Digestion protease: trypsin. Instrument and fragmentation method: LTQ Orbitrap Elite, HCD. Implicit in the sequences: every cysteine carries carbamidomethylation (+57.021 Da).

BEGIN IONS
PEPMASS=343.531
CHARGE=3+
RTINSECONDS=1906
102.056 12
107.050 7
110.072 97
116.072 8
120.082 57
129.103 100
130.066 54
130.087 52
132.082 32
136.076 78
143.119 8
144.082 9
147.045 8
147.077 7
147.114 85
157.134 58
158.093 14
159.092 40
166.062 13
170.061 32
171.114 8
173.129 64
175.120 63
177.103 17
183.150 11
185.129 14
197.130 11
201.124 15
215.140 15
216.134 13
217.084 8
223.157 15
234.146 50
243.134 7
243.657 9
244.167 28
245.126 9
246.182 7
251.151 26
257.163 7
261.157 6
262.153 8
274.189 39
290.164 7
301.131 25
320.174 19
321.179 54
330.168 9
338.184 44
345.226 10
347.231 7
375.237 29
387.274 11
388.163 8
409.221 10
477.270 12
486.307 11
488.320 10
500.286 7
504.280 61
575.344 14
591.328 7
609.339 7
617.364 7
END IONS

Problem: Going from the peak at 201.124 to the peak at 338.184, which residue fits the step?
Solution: The residue matching the gap of 137.060 is histidine (H), residue mass 137.059.

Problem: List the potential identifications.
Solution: SIHITGVSSK
Confidence: high, 99%
Other possibilities: nothing close

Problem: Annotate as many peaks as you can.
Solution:
110.072 → H immonium
129.103 → y1-H2O
130.087 → y1-NH3
147.114 → y1
173.129 → a2
201.124 → b2
216.134 → y2-H2O
234.146 → y2
320.174 → b3-H2O
321.179 → y3
338.184 → b3
409.221 → HITG internal
477.270 → y5
591.328 → b6-H2O
609.339 → b6